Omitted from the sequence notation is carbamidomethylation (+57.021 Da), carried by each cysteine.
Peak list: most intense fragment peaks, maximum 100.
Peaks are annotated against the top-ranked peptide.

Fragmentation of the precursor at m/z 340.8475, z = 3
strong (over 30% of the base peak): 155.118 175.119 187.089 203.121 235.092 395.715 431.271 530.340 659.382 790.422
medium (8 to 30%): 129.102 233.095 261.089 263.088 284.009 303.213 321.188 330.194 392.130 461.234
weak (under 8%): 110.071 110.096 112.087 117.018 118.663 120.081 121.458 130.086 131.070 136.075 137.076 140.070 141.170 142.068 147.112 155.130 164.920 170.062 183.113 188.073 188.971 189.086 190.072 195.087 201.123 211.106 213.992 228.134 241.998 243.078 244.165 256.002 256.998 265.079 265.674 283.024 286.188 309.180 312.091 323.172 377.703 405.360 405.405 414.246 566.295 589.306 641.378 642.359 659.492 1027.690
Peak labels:
y5	659.382
y4	530.340
y6(2+)	395.715
y6	790.422
y1	175.119
int(MM-CO)	235.092
y3	431.271
a2	203.121
y7(2+)	461.234
int(ME)	261.089
y5-H2O(2+)	321.188
int(ME-CO)	233.095
y2	303.213
int(MM)	263.088
int(MME)	392.130
y5(2+)	330.194
y5-NH3	642.359
y4(2+)	265.674
y2-NH3	286.188
R-NH3 immonium	112.087
y3-NH3	414.246
int(ME-H2O)	243.078
int(VQ)	228.134
First choice: VMMEVQKR, 0.99
Elemental formula: C42H77N13O12S2
Monoisotopic mass: 1019.5256 Da
Error: -4.8 ppm
Share of listed intensity explained: 72%
Cleavages seen: 7 of 7
Protein: Mediator of RNA polymerase II transcription subunit 7 (MED7, O43513)
Residues: 137-144
Organism: Homo sapiens
Order not shown by the fragments: none

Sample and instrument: The sample under study is from Homo sapiens. Proteins were proteolysed with trypsin. Spectra were acquired by HCD fragmentation.